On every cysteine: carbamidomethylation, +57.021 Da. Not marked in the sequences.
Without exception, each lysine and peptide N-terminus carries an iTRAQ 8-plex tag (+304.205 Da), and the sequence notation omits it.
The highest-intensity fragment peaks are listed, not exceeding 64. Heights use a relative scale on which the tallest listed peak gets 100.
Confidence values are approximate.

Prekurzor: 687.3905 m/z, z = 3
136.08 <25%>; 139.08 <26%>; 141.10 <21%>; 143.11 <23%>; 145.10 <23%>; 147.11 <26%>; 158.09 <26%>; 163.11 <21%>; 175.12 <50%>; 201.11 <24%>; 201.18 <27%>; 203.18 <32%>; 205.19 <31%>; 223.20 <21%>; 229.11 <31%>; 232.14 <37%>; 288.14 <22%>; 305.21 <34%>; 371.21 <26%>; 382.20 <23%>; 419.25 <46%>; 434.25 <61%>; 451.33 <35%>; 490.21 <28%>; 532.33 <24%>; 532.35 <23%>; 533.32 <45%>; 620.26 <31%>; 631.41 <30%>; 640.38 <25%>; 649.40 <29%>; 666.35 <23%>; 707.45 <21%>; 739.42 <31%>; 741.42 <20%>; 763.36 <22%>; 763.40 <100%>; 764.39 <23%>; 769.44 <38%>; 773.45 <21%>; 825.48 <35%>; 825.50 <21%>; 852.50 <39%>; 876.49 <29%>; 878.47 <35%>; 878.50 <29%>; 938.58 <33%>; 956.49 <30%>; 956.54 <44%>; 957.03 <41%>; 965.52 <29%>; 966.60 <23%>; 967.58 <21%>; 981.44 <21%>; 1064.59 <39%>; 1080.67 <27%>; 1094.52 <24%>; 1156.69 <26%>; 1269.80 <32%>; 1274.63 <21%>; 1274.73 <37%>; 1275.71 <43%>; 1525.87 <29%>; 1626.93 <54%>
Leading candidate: EVPRPLSTLPMFNVR [secure, 98%]
Molecular formula: C86[13C]7H154N25[15N]O24S | Precursor error: -2.8 ppm | Explained intensity: 32% | Bond coverage: 8 of 14 | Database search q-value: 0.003 | Source protein: Dystroglycan-type cadherin-like domain-containing protein (SGCA, A0ABI7YXW2) | Position in protein: 412-426 | Protein's organism: Felis catus
Peak annotations: 158.09 y1-NH3, 175.12 y1, 305.21 whole tag, 371.21 y3-NH3, 382.20 y6^2, 434.25 b1, 533.32 b2, 640.38 b9-H2O^2, 649.40 b9^2, 666.35 y5, 763.40 y6, 769.44 b4-NH3, 876.49 y7, 1274.73 y11, 1525.87 b11, 1626.93 y14

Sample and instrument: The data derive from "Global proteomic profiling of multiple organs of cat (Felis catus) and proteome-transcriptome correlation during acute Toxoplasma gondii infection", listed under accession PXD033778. Taxon: Felis catus. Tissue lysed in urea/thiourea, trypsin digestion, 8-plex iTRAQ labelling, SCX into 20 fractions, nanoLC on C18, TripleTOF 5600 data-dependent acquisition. Conditions of this sample: time: 7 days post-infection. Proteins were digested with trypsin. Measurements were performed with TripleTOF 5600 as the instrument.